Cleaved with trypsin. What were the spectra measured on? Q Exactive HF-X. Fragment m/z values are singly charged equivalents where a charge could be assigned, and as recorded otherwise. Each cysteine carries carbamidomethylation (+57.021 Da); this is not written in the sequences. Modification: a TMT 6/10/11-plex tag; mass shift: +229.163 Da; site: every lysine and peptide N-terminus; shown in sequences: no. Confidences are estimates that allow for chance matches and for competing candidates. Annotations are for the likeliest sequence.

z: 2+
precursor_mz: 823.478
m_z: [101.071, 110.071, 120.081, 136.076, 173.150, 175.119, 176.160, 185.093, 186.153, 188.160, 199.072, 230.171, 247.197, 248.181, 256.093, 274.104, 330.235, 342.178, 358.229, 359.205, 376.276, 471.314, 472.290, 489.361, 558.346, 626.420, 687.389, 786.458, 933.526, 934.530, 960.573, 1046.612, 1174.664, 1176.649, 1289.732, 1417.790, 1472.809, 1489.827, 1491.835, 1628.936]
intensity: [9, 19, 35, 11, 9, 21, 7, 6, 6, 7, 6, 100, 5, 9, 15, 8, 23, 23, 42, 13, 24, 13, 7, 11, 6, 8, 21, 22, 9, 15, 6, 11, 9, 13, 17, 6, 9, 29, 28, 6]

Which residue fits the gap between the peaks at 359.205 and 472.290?
The gap amounts to 113.085; the matching residue is leucine or isoleucine (L/I) at residue mass 113.084.

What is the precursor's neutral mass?
Applying (m/z − 1.00728) × 2 yields 1644.941 Da.

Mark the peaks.
intact tag (230.171); b1 (358.229); imm(F) (120.081); y3-NH3 (342.178); a1 (330.235); b5 (786.458); b4 (687.389); y1 (175.119); y3 (359.205); b2 (471.314); b7 (1046.612); b6 (933.526); imm(Q) (101.071); b8 (1174.664); y4 (472.290); b3 (558.346)

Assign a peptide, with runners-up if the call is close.
* QLSEVFIQLPSR (99%)

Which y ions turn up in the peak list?
y1, y3 and y4.